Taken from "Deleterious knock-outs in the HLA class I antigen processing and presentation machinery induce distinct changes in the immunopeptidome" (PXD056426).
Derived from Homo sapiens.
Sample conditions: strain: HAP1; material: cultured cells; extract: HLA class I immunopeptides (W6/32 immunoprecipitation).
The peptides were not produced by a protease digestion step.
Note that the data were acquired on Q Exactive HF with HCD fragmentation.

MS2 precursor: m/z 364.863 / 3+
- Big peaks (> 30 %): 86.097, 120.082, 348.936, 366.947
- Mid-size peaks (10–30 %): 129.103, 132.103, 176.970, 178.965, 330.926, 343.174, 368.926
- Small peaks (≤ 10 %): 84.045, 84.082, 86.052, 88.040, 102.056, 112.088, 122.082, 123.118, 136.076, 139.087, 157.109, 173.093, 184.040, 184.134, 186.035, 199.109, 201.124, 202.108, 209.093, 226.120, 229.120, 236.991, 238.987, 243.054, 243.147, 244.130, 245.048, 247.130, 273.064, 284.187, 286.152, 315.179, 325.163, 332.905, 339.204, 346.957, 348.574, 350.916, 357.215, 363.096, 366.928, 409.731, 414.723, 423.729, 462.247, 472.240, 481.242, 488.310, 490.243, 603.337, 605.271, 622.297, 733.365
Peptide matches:
1) REGFDKIDL, 0.99
Mods: none
Molecular formula: C48H77N13O16
Theoretical neutral mass: 1091.5611 Da
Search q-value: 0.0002
Protein match: Nucleoside diphosphate-linked moiety X motif 6 (NUDT6, P53370)
Protein's organism: Homo sapiens
Neutral mass: 1091.567 Da
Order not fixed by the main ion series: R1-E2
Peak labels:
86.097	immonium L/I
120.082	immonium F
343.174	b3
132.103	y1
605.271	b5
84.082	immonium K-NH3
414.723	b7-H2O²⁺
481.242	b8²⁺
88.040	immonium D
315.179	a3
357.215	internal DKI
286.152	b2
490.243	b4
733.365	b6
472.240	b8-H2O²⁺
603.337	y5
102.056	immonium E
462.247	a4
84.045	immonium E-H2O
247.130	y2
325.163	b3-H2O
112.088	immonium R-NH3
423.729	b7²⁺
229.120	y2-H2O
488.310	y4